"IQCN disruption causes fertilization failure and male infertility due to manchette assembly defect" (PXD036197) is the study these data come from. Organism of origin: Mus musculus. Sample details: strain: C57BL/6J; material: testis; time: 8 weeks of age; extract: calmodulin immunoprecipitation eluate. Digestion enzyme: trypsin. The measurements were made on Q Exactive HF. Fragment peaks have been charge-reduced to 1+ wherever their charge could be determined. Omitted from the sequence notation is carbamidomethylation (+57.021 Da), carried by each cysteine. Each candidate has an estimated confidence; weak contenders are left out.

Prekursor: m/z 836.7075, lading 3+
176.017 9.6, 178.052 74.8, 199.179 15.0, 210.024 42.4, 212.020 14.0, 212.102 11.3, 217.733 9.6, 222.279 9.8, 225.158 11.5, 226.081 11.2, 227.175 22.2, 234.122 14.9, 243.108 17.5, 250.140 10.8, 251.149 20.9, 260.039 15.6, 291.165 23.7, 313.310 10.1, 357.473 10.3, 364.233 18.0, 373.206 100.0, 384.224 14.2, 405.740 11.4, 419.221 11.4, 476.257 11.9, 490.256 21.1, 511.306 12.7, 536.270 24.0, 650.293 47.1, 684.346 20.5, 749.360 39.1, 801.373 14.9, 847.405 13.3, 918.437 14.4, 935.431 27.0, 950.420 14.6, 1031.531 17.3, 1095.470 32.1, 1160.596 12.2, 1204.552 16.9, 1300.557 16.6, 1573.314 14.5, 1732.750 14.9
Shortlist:
1. LHLFCEEDGQALCWVCAQSGK - very high
Modifications: only the fixed ones; Formula: C107H162N30O34S3; Mass error: -1.0 ppm; Intensity explained: 30%; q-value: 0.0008; Precursor neutral mass: 2507.101 Da
Assigned peaks: 291.165 (y3), 419.221 (y4), 490.256 (y5), 650.293 (y6), 749.360 (y7), 935.431 (y8), 1095.470 (y9), 251.149 (b2), 364.233 (b3), 511.306 (b4), 1300.557 (b11)